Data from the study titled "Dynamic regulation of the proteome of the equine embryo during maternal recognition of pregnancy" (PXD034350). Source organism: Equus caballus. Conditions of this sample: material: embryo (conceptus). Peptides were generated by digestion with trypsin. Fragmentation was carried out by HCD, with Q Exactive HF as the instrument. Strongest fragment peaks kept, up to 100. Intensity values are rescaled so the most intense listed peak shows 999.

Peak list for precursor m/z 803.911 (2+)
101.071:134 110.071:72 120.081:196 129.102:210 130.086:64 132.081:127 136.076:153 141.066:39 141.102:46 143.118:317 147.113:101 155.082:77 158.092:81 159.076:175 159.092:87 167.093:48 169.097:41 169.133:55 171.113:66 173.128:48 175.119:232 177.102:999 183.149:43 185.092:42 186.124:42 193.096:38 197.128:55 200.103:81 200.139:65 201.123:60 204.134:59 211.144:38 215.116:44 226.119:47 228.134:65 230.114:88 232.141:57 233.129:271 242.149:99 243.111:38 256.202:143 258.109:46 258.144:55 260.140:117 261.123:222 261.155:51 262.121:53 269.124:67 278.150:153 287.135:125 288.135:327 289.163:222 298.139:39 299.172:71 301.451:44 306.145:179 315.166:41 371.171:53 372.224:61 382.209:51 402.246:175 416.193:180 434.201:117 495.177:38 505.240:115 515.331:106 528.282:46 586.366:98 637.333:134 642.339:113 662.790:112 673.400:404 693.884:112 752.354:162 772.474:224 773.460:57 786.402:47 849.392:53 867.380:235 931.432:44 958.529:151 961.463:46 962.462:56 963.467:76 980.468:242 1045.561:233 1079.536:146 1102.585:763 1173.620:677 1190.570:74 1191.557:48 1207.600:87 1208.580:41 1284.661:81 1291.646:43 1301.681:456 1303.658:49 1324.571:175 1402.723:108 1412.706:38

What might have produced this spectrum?
SAAGLQVLN[+0.9840]DYLADR
Conf.: 99%

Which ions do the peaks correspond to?
immonium Q: 101.071
immonium Y: 136.076
b2-H2O+: 141.066
y1-NH3+: 158.092
b2+: 159.076
y1+: 175.119
b3+: 230.114
b4-H2O+: 269.124
b4+: 287.135
b5-H2O+: 382.209
y7++: 434.201
b6+: 528.282
y5+: 637.333
y6+: 752.354
y7+: 867.380
y8-H2O+: 962.462
y8+: 980.468
y9+: 1079.536
y10-NH3+: 1190.570
y10+: 1207.600
y11-NH3+: 1303.658

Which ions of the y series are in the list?
y1, y5, y6, y7, y8, y9 and y10.

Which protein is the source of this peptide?
Eukaryotic translation elongation factor 1 beta 2 (EEF1B2, A0A9L0SWR3), residues 8 to 22.

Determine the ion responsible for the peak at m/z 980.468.
m/z 980.468: y8+, the last 8 residues (LNDYLADR), charge 1+.

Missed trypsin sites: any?
No.